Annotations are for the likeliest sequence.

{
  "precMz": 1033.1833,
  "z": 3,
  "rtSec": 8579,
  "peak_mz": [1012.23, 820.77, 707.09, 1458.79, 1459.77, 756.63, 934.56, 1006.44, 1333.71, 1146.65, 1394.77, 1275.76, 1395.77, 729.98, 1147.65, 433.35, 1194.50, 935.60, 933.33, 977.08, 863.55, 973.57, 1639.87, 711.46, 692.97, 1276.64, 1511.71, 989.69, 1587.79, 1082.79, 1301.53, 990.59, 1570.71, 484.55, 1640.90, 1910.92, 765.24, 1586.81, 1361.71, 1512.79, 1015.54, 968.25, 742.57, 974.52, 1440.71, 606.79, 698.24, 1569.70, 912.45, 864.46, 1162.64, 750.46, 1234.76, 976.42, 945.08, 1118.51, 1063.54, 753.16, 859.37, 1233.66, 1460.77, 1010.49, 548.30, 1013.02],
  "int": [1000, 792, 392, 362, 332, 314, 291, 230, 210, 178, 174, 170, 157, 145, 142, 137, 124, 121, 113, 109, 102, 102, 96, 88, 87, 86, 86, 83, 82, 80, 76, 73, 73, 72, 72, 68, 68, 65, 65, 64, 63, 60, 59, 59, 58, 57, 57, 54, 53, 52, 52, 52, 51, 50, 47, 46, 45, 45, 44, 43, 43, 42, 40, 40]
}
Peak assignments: 433.35: y2 | 548.30: y3 | 707.09: b11 2+ | 711.46: y4 | 729.98: y10 2+ | 750.46: b5 | 756.63: b12 2+ | 820.77: b13 2+ | 863.55: b6 | 864.46: b6 iso1 | 933.33: b15 2+ | 934.56: b7 | 935.60: b7 iso1 | 973.57: y6 | 974.52: y6 iso1 | 976.42: y14 2+ | 989.69: b16 2+ | 1082.79: y16 2+ | 1146.65: b9 | 1147.65: b9 iso1 | 1194.50: b19 2+ | 1233.66: y8 | 1275.76: b10 or b20 2+ | 1394.77: b11-H2O | 1395.77: b11-H2O iso1 | 1440.71: y10-H2O | 1458.79: y10 | 1459.77: y10 iso1 | 1511.71: b12 | 1512.79: b12 iso1 | 1586.81: y11 | 1639.87: b13 | 1640.90: b13 iso1
Sequence: [TMT6plex]-FTGTNIAPDEHVQPQLM[Oxidation]FDYDGK[TMT6plex]
ID confidence: 99%
Mods: a TMT 6/10/11-plex tag on the N-terminus, oxidation on M17 and a TMT 6/10/11-plex tag on K23 | Molecular formula: C133[13C]8H211N31[15N]2O43S | Calculated monoisotopic mass: 3096.5268 Da | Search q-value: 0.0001 | Order taken from the database: F1-N5, P8-D9, E10-H11, P14-Q15, F18-D19, G22-K23

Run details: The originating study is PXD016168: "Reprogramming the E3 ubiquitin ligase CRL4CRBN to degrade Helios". Sample: Homo sapiens. Sample conditions: run type: fraction series; strain: Jurkat; material: cells; health: T-cell acute lymphoblastic leukemia cell line; time: 4 hours; tmt channels: vehicle (DMSO) x3, ALV1 1 µM, ALV2 1 µM; fraction: 10. Protease: trypsin. Instrument and fragmentation method: Orbitrap Fusion Lumos, CID. Expect fragment mass errors of up to 0.5 m/z.